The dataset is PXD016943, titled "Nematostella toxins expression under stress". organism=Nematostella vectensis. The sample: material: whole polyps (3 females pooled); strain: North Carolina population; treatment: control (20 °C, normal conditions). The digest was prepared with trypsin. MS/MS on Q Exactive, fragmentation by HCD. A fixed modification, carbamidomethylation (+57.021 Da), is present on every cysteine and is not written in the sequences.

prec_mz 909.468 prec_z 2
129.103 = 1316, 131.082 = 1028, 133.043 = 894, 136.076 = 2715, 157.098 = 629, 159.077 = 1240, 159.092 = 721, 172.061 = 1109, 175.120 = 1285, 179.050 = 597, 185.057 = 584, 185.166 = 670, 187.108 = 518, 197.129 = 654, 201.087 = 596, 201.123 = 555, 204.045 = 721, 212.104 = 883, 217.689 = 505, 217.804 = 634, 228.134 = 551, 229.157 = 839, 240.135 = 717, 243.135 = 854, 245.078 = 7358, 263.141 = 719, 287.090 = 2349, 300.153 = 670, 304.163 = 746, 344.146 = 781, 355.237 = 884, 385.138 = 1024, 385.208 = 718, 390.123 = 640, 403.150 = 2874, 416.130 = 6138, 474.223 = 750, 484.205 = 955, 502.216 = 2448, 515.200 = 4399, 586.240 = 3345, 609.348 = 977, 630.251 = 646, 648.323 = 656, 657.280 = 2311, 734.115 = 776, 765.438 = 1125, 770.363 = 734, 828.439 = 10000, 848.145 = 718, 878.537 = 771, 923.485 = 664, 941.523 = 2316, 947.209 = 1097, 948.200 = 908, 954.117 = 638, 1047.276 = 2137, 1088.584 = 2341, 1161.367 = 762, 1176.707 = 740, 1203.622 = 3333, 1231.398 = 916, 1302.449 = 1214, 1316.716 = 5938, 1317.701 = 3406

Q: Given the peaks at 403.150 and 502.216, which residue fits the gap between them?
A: Spacing 99.066 -> valine (V), residue mass 99.068.

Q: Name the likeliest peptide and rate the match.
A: SAEDVLDFLPQLWER [99%]

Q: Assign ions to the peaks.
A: 175.120 -> y1 | 304.163 -> y2 | 828.439 -> y6 | 941.523 -> y7 | 1088.584 -> y8 | 1203.622 -> y9 | 1316.716 -> y10 | 159.077 -> b2 | 403.150 -> b4 | 502.216 -> b5 | 385.138 -> b4-H2O | 484.205 -> b5-H2O | 131.082 -> a2 | 474.223 -> a5 | 344.146 -> internal EDV | 159.092 -> imm(W)

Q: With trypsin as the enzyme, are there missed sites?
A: No site was missed.